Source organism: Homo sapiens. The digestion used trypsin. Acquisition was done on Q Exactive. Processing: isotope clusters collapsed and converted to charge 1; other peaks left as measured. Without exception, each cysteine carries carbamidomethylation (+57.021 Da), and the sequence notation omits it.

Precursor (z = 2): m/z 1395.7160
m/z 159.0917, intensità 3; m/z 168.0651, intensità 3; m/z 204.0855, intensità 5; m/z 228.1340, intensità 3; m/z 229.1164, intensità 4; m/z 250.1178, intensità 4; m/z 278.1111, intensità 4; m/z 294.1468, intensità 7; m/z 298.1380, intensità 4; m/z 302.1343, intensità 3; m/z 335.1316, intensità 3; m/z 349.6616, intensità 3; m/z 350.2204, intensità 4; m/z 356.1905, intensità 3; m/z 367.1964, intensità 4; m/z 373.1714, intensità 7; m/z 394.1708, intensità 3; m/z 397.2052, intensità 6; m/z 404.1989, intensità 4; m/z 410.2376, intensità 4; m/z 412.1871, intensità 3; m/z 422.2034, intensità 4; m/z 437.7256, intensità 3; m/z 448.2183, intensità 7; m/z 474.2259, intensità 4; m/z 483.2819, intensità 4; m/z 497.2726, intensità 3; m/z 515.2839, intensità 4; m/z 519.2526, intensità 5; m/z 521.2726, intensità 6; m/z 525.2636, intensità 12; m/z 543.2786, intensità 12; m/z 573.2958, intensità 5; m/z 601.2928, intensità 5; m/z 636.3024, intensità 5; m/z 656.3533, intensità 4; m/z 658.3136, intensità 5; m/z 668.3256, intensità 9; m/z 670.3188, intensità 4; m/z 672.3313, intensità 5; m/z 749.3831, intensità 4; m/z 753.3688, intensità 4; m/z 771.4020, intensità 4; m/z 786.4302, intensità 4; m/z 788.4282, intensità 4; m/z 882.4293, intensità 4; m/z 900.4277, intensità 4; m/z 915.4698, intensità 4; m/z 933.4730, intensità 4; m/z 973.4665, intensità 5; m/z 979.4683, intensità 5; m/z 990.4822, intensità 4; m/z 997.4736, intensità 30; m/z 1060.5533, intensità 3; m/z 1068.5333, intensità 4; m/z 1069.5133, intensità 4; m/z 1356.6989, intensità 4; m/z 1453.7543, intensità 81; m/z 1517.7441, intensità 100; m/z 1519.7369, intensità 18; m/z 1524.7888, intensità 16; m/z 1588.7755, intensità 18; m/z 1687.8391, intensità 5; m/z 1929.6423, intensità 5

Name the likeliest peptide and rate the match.
IDSVAGINYGLVAPPATTAETLDVQM[Oxidation]K
ID confidence: confident, 99%
Runners-up: none

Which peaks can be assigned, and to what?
{"internal IN": 228.1340, "b2": 229.1164, "internal NY-CO": 250.1178, "internal NY": 278.1111, "y2": 294.1468, "b3-H2O": 298.1380, "internal DSV": 302.1343, "internal NYG": 335.1316, "internal AGIN": 356.1905, "internal PPAT": 367.1964, "internal DSVA": 373.1714, "b4-H2O": 397.2052, "y3": 422.2034, "internal GINY": 448.2183, "y4": 521.2726, "b6-H2O": 525.2636, "b6": 543.2786, "y5": 636.3024, "b7": 656.3533, "y6": 749.3831, "b8-NH3": 753.3688, "y7-CH4SO": 786.4302, "y8-CH4SO": 915.4698, "b9": 933.4730, "b10-NH3": 973.4665, "y8": 979.4683, "b10": 990.4822, "y13-CH4SO": 1356.6989, "y14-CH4SO": 1453.7543, "y14": 1517.7441, "y15-CH4SO": 1524.7888, "y15": 1588.7755, "y16": 1687.8391}

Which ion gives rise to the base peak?
That's y14 at m/z 1517.7441, in other words the last 14 residues (PPATTAETLDVQMK), charge 1+.

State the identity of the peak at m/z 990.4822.
m/z 990.4822 is identified as b10, representing the first 10 residues (IDSVAGINYG), charge 1+.